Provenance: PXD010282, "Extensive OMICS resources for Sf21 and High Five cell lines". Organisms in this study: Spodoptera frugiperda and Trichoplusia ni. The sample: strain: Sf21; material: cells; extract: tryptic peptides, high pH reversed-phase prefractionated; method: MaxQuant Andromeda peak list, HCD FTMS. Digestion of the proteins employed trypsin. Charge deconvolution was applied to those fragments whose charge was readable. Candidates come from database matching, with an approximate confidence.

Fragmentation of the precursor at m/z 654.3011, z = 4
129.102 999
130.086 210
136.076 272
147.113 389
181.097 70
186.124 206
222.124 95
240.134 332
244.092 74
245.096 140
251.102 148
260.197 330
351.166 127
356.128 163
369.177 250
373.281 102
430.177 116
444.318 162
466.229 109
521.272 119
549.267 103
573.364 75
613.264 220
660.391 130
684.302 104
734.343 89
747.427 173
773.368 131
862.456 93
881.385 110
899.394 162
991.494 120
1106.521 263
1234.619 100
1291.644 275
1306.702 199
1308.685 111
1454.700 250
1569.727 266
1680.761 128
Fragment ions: 129.102 y(1)-H2O, 147.113 y(1), 240.134 b(2)-H2O, 260.197 y(2), 1291.644 y(12), 136.076 immonium Y, 1569.727 y(14), 1106.521 y(10), 369.177 b(3)-H2O, 1454.700 y(13), 613.264 b(5)-H2O, 130.086 y(1)-NH3, 186.124 internal GK, 747.427 y(7), 444.318 y(4), 899.394 b(8)-H2O, 245.096 internal PM(ox), 660.391 y(6), 1680.761 y(15)-NH3, 991.494 y(9), 430.177 internal PM(ox)AN, 466.229 b(4)-H2O, 684.302 b(6)-H2O, 373.281 y(3), 1234.619 y(11), 862.456 y(8), 573.364 y(5), 244.092 internal QD
Putative peptide: EKEPM(ox)ANTQDYGKDEDSSEALLK
How sure: 99%
Modified residues: oxidation on M5 | Chemical formula: C108H172N28O45S | Calculated mass: 2613.1752 Da | Mass error: +0.0 ppm | Explained intensity: 81% | Cleavages seen: 14 of 22 | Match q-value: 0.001 | From protein: Spectrin alpha chain isoform X1 (LOC118262349, A0A9R0DVP7) | Location: 912-934 | Species: Spodoptera frugiperda